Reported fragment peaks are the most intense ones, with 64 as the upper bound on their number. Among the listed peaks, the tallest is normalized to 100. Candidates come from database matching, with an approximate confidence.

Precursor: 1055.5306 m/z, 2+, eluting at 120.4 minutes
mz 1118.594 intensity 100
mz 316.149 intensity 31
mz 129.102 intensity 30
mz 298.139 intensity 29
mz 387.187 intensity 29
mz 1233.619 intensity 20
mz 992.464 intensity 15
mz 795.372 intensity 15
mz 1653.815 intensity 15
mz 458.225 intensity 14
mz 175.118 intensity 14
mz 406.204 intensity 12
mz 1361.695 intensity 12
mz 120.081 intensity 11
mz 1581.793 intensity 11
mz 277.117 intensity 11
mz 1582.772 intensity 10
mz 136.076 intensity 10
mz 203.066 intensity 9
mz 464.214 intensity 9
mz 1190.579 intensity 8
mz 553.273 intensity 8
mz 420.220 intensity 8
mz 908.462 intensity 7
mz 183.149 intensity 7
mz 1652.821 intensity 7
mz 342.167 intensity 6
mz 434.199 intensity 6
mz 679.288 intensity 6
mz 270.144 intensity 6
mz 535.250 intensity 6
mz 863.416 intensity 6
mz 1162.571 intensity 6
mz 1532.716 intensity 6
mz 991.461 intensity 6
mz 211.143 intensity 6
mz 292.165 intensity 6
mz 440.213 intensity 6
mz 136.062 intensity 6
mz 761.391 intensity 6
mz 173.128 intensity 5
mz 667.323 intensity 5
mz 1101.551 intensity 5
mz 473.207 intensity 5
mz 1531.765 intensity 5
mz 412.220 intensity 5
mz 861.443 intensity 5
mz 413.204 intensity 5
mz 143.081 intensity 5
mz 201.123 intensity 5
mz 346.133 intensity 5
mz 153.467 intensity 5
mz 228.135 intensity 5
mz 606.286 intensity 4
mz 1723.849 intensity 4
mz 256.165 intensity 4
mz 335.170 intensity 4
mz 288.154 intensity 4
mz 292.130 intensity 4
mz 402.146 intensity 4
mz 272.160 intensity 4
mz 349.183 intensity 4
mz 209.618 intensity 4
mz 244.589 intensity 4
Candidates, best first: {"DSLAAAGYKDPLLQNFGSSR": "very high"}
Modified residues: none
Formula: C92H144N26O31
Theoretical neutral mass: 2109.0491 Da
Error: -1.2 ppm
Bonds covered: 15 of 19
Measured neutral mass: 2109.047 Da
Order not shown by the fragments: D1-S2, G7-Y8, P11-L12
Matched peaks: 120.08 imm(F) | 136.08 imm(Y) | 143.08 int. AA | 173.13 int. SL-CO | 175.12 y1 | 183.15 int. PL-CO | 201.12 int. SL | 203.07 b2 | 211.14 int. PL | 256.17 int. LAA | 272.16 int. SLA | 288.15 a3 | 292.13 int. AGY | 292.17 int. YK | 298.14 b3-H2O | 316.15 b3 | 349.18 y3 | 387.19 b4 | 406.20 y4 | 440.21 b5-H2O | 458.23 b5 | 464.21 int. GYKD | 553.27 y5 | 667.32 y6 | 795.37 y7 | 908.46 y8 | 992.46 b10 | 1101.55 y10-NH3 | 1118.59 y10 | 1233.62 y11 | 1361.70 y12 | 1581.79 y14 | 1652.82 y15 | 1723.85 y16

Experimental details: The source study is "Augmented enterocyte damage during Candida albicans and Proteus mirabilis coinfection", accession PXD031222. The study's record names Candida albicans and Proteus mirabilis HI4320. Recorded for this sample: strain: HI4320; medium: KBM cell culture medium; treatment: none (unconditioned medium); time: 5 h. Cleaved with trypsin. Tandem mass spectra were obtained on Q Exactive HF.